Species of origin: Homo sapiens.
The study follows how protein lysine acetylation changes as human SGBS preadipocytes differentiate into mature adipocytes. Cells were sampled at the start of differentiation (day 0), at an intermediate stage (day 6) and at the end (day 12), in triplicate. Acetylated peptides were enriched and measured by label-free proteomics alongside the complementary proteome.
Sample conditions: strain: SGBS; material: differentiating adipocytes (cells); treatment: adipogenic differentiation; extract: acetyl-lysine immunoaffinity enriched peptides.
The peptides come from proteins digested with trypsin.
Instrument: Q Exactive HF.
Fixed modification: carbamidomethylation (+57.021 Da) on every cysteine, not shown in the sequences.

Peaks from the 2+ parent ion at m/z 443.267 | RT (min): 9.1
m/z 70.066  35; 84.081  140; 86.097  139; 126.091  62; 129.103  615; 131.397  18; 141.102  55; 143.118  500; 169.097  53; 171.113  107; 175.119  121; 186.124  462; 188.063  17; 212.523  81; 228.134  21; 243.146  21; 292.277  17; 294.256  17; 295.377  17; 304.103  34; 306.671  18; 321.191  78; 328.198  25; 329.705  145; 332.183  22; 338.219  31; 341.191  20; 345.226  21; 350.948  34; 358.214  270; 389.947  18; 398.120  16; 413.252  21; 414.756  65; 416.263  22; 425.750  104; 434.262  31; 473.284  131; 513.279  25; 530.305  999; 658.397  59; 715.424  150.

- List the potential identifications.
  GLGKGGAK(ac)R
Confidence in the match: 0.99
Close rivals: none

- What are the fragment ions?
  Imm-K-NH3 84.081, Imm-L/I 86.097, Imm-K(ac)-NH3 126.091, a(2)+ 143.118, b(2)+ 171.113, y(1)+ 175.119, GK internal 186.124, b(3)+ 228.134, GKG internal 243.146, y(6)-NH3++ 321.191, y(2)-NH3+ 328.198, y(6)++ 329.705, b(4)-H2O+ 338.219, y(2)+ 345.226, y(7)++ 358.214, b(5)+ 413.252, y(8)++ 414.756, y(3)+ 416.263, parent-H2O++ 434.262, y(4)+ 473.284, y(5)-NH3+ 513.279, y(5)+ 530.305, y(6)+ 658.397, y(7)+ 715.424

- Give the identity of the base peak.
  The peak at m/z 530.305 is y(5)+: the last 5 residues (GGAKR), charge 1+.

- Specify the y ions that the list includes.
  y1, y2, y3, y4, y5, y6, y7 and y8.

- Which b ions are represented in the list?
  b2, b3 and b5.

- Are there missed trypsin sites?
  After K4; 1 in total.